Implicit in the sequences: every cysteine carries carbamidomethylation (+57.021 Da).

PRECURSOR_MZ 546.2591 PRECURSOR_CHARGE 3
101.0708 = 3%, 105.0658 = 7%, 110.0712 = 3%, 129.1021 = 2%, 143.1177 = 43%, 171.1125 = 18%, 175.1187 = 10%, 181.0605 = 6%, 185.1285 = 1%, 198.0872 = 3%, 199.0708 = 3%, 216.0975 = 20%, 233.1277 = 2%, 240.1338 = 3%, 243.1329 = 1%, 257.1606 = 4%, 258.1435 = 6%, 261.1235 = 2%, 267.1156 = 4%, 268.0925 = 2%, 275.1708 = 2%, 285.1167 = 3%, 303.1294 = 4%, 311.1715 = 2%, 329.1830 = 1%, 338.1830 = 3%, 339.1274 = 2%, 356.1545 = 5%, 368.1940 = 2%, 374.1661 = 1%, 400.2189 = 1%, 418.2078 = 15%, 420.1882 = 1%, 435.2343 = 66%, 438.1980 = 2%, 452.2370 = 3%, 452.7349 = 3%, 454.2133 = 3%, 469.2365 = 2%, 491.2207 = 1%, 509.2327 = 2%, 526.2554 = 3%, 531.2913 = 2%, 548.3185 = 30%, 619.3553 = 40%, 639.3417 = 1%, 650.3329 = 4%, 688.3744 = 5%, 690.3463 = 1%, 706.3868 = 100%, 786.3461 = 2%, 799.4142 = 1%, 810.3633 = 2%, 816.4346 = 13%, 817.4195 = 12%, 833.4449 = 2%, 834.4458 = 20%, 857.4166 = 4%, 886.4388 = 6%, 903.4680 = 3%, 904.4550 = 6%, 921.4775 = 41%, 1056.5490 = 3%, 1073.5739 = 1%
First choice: KADEVFHCPVCFK - 90%
Mods: only the fixed ones
Formula: C73H109N19O20S2
Calculated mass: 1635.7538 Da
Mass error: +1.0 ppm
Precursor neutral mass: 1635.755 Da
Identified fragments:
650.3329	y5
110.0712	H immonium
526.2554	b5-NH3
454.2133	y3
129.1021	y1-H2O
810.3633	y6
690.3463	b6

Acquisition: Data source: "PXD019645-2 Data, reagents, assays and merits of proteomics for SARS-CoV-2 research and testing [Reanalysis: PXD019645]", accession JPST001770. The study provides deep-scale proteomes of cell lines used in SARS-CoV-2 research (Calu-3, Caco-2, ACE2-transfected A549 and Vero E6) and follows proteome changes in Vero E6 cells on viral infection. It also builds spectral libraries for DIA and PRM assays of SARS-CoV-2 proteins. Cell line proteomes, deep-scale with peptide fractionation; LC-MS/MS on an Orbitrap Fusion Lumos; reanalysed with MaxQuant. The proteins underwent trypsin digestion. Note that the instrument was Orbitrap Fusion Lumos.